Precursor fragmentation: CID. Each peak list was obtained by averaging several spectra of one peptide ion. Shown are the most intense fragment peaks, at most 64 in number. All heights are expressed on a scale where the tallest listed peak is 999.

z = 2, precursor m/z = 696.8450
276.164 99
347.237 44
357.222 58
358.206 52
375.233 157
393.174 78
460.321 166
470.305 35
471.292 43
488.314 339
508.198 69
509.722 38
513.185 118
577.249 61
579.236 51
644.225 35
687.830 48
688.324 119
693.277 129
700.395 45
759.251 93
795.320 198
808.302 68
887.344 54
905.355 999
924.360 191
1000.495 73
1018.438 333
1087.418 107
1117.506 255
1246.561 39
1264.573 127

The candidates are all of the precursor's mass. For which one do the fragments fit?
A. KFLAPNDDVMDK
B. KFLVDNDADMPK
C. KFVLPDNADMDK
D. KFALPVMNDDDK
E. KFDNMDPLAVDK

Choice C, KFVLPDNADMDK. b and y ion matches: 6 for A, 6 for B, 16 for C, 4 for D and 4 for E.

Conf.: near certain
Ions assigned: 905.355 = y8; 488.314 = b4; 1018.438 = y9; 1117.506 = y10; 460.321 = a4; 375.233 = b3; 693.277 = y6; 1264.573 = y11; 688.324 = precursor-NH3++; 513.185 = internal PDNAD; 276.164 = b2; 393.174 = y3; 1000.495 = b9; 508.198 = y4; 808.302 = y7; 357.222 = b3-H2O; 887.344 = y8-H2O; 358.206 = b3-NH3; 579.236 = y5; 687.830 = precursor-H2O++; 700.395 = b6; 347.237 = a3; 471.292 = b4-NH3; 1246.561 = b11; 509.722 = y9++; 470.305 = b4-H2O; 644.225 = internal PDNADM